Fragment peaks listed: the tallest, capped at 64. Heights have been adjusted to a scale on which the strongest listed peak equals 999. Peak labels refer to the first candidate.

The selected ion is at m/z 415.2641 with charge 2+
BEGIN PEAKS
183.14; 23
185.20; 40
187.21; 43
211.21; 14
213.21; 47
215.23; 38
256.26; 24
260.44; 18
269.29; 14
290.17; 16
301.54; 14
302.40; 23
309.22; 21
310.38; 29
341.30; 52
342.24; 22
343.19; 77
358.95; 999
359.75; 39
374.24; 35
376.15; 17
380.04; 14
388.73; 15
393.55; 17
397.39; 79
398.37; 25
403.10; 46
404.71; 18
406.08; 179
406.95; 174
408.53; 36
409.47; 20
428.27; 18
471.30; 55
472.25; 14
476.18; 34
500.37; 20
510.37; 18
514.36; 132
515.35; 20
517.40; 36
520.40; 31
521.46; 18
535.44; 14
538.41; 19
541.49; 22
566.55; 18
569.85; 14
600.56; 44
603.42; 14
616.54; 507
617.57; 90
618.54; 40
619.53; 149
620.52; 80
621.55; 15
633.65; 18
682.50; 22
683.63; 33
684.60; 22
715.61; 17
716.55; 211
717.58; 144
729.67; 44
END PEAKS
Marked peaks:
ion	m/z
y5	619.53
y6 +P	716.55
y6²⁺	358.95
b6	683.63
a2	183.14
precursor-H2O²⁺	406.08
y5 M+1	620.52
First choice: IPVIPYK (high)
Molecular formula: C42H68N8O9; Matched intensity: 40%; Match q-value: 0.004

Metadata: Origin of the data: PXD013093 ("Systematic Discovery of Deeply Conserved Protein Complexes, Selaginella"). Species sampled: Selaginella moellendorffii. Experimental condition: run type: fraction series; material: green tissue; extract: native protein extract, size exclusion chromatography; fraction: SEC fraction 05. Protease used: trypsin. Tandem mass spectra were obtained on Orbitrap Fusion Lumos. Fragments were measured at unit resolution, so match them within 0.5 m/z.